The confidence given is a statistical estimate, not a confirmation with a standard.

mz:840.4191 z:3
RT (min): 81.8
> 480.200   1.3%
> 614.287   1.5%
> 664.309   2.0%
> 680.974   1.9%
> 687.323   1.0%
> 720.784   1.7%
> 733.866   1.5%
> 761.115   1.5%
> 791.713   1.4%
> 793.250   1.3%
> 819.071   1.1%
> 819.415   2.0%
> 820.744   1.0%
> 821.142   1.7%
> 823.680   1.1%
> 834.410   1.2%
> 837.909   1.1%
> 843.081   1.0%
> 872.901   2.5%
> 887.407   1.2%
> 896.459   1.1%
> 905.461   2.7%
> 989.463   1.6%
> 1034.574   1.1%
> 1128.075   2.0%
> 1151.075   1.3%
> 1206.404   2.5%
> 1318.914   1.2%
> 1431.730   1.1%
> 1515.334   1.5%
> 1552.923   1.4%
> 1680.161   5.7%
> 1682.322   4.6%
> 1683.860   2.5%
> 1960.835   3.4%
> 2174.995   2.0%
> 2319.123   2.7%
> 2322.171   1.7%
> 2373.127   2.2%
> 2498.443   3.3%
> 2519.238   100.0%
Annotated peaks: y21+ = 2319.123 | b9+ = 989.463 | b11++ +TH = 614.287 | b18+ = 1960.835 | b20+ +LT = 2174.995 | b22+ +VV = 2373.127 | y21-H2O++ = 1151.075 | b14-H2O++ = 733.866 | prec-H2O+++ = 834.410 | prec+ = 2519.238
Peptide matches:
* SIEDSIKSETHGSLEEAM(ox)LTVVK | tentative, 60%

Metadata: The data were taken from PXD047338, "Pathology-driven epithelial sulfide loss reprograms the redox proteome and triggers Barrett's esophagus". The sample derives from Homo sapiens. Conditions of this sample: material: esophageal biopsy. For digestion, trypsin was used. The instrument in this experiment was timsTOF Pro 2.